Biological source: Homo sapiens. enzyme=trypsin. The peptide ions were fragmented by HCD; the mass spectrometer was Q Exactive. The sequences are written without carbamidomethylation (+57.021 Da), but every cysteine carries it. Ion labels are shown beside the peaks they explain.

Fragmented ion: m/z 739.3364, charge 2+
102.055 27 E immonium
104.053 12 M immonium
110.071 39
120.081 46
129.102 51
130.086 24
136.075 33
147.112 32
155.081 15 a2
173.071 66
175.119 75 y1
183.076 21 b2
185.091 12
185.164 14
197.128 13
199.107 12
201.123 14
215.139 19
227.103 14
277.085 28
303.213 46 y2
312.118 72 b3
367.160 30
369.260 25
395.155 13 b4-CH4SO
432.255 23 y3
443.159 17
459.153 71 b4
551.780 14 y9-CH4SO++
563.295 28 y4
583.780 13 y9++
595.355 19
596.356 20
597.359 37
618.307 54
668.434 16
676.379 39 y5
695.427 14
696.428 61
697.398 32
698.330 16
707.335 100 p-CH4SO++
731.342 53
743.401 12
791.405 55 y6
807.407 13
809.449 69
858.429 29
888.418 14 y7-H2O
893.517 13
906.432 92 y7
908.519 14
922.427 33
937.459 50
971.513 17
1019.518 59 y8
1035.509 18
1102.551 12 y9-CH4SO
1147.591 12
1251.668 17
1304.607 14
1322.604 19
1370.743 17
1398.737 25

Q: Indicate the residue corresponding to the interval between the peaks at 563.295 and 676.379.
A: The gap comes to 113.084. The residue that fits is leucine or isoleucine (L/I), residue mass 113.084.

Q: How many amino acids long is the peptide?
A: The peptide is 12 residues long.

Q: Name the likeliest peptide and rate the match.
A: [-17.0265]-QAEM[+15.9949]LDDLMEKR (very strong)

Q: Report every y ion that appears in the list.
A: y1, y2, y3, y4, y5, y6, y7, y8 and y9.

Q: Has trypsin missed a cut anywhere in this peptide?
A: Cleavage was missed after K11, for a total of 1.

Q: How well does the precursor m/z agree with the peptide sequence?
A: That is an error of -0.4 ppm, since the calculated m/z is 739.3367.

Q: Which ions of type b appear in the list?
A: b2, b3 and b4.